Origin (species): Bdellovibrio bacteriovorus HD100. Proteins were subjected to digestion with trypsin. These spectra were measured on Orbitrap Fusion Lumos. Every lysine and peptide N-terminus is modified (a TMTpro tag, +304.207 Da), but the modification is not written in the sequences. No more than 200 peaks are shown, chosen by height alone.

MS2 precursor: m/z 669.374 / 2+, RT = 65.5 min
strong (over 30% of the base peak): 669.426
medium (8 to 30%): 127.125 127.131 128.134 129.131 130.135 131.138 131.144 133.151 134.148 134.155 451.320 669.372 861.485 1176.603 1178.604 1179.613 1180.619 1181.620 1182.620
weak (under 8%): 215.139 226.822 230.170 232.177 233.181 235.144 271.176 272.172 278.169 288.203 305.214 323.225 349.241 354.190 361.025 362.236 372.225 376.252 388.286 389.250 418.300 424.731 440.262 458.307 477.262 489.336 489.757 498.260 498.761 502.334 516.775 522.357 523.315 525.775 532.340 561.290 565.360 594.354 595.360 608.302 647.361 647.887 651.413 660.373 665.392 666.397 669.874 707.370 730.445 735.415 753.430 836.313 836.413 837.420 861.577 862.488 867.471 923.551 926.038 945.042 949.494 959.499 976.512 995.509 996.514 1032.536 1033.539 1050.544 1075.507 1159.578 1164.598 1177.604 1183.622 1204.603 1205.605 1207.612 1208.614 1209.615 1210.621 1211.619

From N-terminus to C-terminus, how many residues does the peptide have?
Length: 9 residues.

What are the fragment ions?
288.203 [y2 +IR], 389.250 [y3 +T], 502.334 [y4 +I], 730.445 [y6 +VE], 861.485 [y7 +M], 976.512 [y8 +D], 362.236 [b1 +G], 477.262 [b2 +D], 608.302 [b3 +M], 707.370 [b4 +V], 836.413 [b5 +E], 949.494 [b6 +I], 1050.544 [b7 +T], 271.176 [y2-NH3], 372.225 [y3-NH3], 1032.536 [b7-H2O], 660.373 [prec-H2O++], 669.372 [prec++], 305.214 [tag ion], 127.125 [reporter], 127.131 [reporter], 128.134 [reporter], 129.131 [reporter], 130.135 [reporter], 131.138 [reporter], 131.144 [reporter], 133.151 [reporter], 134.148 [reporter], 134.155 [reporter], 669.874 [prec++ isotope], 837.420 [b5 isotope], 862.488 [y7 isotope], 1033.539 [b7-H2O isotope]

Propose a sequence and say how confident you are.
GDMVEITIR, probability 0.99

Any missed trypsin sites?
No.

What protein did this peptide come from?
histidine kinase (Bd3750, Q6MH15), residues 436 to 444.

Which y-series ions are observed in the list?
y2, y3, y4, y6, y7 and y8.

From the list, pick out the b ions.
b1, b2, b3, b4, b5, b6 and b7.